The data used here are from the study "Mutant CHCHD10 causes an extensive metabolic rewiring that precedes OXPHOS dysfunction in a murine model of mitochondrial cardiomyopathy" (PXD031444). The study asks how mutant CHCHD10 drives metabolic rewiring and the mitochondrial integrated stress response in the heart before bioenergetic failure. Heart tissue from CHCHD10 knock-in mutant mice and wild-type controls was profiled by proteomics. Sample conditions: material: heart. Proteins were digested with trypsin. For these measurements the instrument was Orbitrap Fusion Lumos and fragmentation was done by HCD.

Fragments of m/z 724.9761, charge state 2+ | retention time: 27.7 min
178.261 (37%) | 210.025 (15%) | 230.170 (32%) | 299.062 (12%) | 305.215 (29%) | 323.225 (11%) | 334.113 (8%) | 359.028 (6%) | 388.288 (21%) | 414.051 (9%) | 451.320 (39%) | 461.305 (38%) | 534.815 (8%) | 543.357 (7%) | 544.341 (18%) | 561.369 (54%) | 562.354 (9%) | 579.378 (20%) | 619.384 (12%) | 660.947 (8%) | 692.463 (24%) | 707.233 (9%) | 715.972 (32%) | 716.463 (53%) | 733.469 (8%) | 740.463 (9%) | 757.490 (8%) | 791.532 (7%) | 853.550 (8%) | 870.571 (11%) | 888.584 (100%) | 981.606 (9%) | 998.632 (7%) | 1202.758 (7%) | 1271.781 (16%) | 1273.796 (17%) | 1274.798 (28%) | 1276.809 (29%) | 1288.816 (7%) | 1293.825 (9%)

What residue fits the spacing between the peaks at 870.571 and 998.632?
Delta = 128.061; match: glutamine (Q) (residue mass 128.059).

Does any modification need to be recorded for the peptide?
Yes. What should be reported: a TMTpro tag on K2 and a TMTpro tag on K7.

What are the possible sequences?
QK[TMTpro]PVLQK[TMTpro]
Estimated confidence: 0.99

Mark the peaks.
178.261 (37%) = unknown | 210.025 (15%) = unknown | 230.170 (32%) = unknown | 299.062 (12%) = unknown | 305.215 (29%) = whole tag | 323.225 (11%) = unknown | 334.113 (8%) = unknown | 359.028 (6%) = unknown | 388.288 (21%) = unknown | 414.051 (9%) = unknown | 451.320 (39%) = y1 | 461.305 (38%) = unknown | 534.815 (8%) = unknown | 543.357 (7%) = b2-H2O | 544.341 (18%) = b2-NH3 | 561.369 (54%) = b2 | 562.354 (9%) = y2-NH3 | 579.378 (20%) = y2 | 619.384 (12%) = unknown | 660.947 (8%) = y6(2+) | 692.463 (24%) = y3 | 707.233 (9%) = unknown | 715.972 (32%) = precursor-H2O(2+) | 716.463 (53%) = precursor-NH3(2+) | 733.469 (8%) = unknown | 740.463 (9%) = b4-NH3 | 757.490 (8%) = b4 | 791.532 (7%) = y4 | 853.550 (8%) = b5-NH3 | 870.571 (11%) = b5 | 888.584 (100%) = y5 | 981.606 (9%) = b6-NH3 | 998.632 (7%) = b6 | 1202.758 (7%) = unknown | 1271.781 (16%) = unknown | 1273.796 (17%) = unknown | 1274.798 (28%) = unknown | 1276.809 (29%) = unknown | 1288.816 (7%) = unknown | 1293.825 (9%) = unknown